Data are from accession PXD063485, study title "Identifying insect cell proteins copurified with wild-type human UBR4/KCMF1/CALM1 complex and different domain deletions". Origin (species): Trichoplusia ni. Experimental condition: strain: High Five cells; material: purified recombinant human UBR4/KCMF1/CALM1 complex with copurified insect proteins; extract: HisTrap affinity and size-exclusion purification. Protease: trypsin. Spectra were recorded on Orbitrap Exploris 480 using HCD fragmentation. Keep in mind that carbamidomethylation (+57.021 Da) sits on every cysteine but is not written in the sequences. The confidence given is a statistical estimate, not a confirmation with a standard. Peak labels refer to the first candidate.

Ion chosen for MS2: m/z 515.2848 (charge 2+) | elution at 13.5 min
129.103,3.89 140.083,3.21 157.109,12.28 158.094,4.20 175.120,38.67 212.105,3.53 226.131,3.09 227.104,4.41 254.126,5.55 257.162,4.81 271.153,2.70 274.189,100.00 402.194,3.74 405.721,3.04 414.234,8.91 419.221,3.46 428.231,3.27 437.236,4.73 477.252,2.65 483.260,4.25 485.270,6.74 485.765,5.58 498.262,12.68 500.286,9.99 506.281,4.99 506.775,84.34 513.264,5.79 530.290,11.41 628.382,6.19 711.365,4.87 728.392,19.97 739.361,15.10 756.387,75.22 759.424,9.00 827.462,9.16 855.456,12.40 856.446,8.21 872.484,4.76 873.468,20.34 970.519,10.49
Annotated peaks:
y(1) 175.12
y(2) 274.19
y(4) 500.29
y(5) 628.38
y(6) 759.42
y(7) 873.47
y(7)^2+ 437.24
b(2) 271.15
b(3) 402.19
b(4) 530.29
b(6) 756.39
b(7) 855.46
b(7)^2+ 428.23
y(1)-H2O 157.11
y(1)-NH3 158.09
y(2)-NH3 257.16
y(4)-NH3 483.26
y(7)-NH3 856.45
b(2)-NH3 254.13
b(4)-NH3 513.26
b(6)-NH3 739.36
a(6) 728.39
a(7) 827.46
precursor-H2O^2+ 506.28
precursor-NH3^2+ 506.78
internal PE 227.10
Leading candidate: RNMKPEVR [secure, 99%]
Formula: C42H76N16O12S; Monoisotopic mass: 1028.5549 Da; Precursor error: +0.1 ppm; Matched intensity: 86%; Bond coverage: 6 of 7; Protein's organism: Trichoplusia ni; Measured neutral mass: 1028.555 Da; Order not fixed by the main ion series: P5-E6